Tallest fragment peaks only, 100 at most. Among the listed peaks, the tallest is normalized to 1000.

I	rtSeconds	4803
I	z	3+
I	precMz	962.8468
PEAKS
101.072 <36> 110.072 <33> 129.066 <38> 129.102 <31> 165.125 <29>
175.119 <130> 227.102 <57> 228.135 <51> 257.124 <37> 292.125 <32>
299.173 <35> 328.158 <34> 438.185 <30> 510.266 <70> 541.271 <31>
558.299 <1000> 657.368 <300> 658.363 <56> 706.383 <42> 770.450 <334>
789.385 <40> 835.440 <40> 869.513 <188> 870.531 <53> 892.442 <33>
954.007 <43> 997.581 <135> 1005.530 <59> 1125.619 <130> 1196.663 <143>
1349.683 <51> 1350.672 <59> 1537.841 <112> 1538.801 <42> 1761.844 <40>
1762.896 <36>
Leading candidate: SVHVSPVEGLC[Carbamidomethyl]LAGGGGLAQQVLVPAGSAR
Certainty: 99%
Competing matches: -
Modified residues: carbamidomethylation on C11; Theoretical neutral mass: 2885.5182 Da; Precursor error: +0.1 ppm; Bonds covered: 15 of 29
Ion assignments: 101.072 = imm. Q | 110.072 = imm. H | 129.066 = internal AG | 175.119 = y1 | 228.135 = internal QV | 257.124 = internal QQ | 299.173 = internal LAGG | 328.158 = internal AQQ | 510.266 = b5 | 541.271 = y6-17 | 558.299 = y6 | 657.368 = y7 | 706.383 = b7 | 770.450 = y8 | 789.385 = b17^2 | 835.440 = b8 | 869.513 = y9 | 892.442 = b9 | 997.581 = y10 | 1005.530 = b10 | 1125.619 = y11 | 1196.663 = y12 | 1349.683 = b13 | 1537.841 = y17

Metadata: The sample comes from Homo sapiens. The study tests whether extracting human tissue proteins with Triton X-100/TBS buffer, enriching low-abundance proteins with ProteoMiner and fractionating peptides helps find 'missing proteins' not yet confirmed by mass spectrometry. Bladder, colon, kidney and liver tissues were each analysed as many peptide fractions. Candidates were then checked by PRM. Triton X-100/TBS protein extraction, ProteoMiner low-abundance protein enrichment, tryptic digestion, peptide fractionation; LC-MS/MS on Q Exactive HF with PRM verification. Conditions of this sample: material: liver tissue; method: LC-MS/MS, Q Exactive HF. Ion dissociation was performed by HCD.